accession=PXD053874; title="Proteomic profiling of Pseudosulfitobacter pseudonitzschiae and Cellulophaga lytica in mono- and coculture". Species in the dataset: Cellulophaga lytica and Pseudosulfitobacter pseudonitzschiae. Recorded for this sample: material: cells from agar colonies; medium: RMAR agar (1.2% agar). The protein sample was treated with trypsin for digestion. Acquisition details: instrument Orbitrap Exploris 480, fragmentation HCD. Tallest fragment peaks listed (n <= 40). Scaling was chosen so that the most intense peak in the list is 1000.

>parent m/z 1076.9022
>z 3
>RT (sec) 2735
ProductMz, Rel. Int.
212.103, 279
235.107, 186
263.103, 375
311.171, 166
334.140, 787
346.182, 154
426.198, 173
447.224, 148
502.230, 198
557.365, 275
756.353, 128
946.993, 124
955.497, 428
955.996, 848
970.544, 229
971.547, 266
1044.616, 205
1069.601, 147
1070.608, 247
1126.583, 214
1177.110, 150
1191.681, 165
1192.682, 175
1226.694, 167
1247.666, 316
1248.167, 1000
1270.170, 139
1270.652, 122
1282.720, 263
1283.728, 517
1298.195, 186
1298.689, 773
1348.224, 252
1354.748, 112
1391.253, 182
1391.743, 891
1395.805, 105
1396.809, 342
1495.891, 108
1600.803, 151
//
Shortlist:
* DFAISVTPN(deam)ASTESNPDRVTDAILDKLLPK - unlikely, 30%
* DFAISVTPNASTESN(deam)PDRVTDAILDKLLPK - unlikely, 10%
* DFAISVTPNASTESNPDRVTDAILDKLLPK as its M+1 isotope - unlikely, 5%
* something else - possible, 55%
Fragment annotation for the first candidate: 1248.167 -> y23++, 1298.689 -> y24++, 1348.224 -> y25++, 1391.743 -> y26++, 263.103 -> b2, 334.140 -> b3, 447.224 -> b4, 235.107 -> a2